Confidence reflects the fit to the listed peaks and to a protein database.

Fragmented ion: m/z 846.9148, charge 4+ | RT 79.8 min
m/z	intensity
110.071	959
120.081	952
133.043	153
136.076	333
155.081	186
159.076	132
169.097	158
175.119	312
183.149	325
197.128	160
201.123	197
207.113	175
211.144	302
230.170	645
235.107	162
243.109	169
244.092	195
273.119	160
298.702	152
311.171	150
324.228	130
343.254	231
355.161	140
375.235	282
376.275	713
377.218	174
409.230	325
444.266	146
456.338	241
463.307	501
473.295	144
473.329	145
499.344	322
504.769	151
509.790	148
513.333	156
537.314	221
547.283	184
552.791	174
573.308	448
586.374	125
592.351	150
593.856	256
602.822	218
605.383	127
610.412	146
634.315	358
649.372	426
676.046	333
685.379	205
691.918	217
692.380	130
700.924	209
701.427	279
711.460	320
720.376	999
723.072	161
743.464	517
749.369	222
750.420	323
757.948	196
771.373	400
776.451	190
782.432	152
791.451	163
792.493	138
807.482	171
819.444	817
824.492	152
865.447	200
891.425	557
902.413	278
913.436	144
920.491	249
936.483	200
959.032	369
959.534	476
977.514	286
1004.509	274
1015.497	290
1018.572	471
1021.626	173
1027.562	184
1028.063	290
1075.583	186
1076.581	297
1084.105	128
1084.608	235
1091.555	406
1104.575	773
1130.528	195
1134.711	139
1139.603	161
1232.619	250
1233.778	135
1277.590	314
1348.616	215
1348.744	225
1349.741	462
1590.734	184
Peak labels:
- 175.119: y(1)+
- 375.235: y(3)+
- 547.283: y(5)+
- 634.315: y(6)+
- 771.373: y(7)+
- 902.413: y(8)+
- 1015.497: y(9)+
- 1130.528: y(10)+
- 1277.590: y(11)+
- 1590.734: y(14)+
- 444.266: b(2)+
- 573.308: b(3)+
- 720.376: b(4)+
- 819.444: b(5)+
- 920.491: b(6)+
- 977.514: b(7)+
- 1091.555: b(8)+
- 692.380: a(4)+
- 791.451: a(5)+
- 273.119: int. TGN
- 110.071: imm. H
- 120.081: imm. F
- 230.170: cleaved tag
Best match: (+229.16)-VDEFVTGNLSFDQINQAFDLMHSGDSIR, probability 99%
Precursor error: +0.2 ppm | Explained intensity: 33% | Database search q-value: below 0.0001 | Source protein: Alcohol dehydrogenase class-3 (Adh5, P28474)
Likely co-fragmented peptide: (+229.16)-VVAPFMSNIPLLLYPQDHPR (3+), giving y(3)+ 409.230, b(3)+ 499.344, b(5)+ 743.464, y(6)+ 749.369, b(8)+ 1075.583, y(11)+ 1348.744

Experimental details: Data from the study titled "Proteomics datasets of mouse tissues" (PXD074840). Derived from Mus musculus. Recorded for this sample: strain: C57BL/6N; sex: male and female mixed in TMT set. The proteins underwent trypsin digestion. Fragmentation was carried out by HCD, with Orbitrap Exploris 240 as the instrument.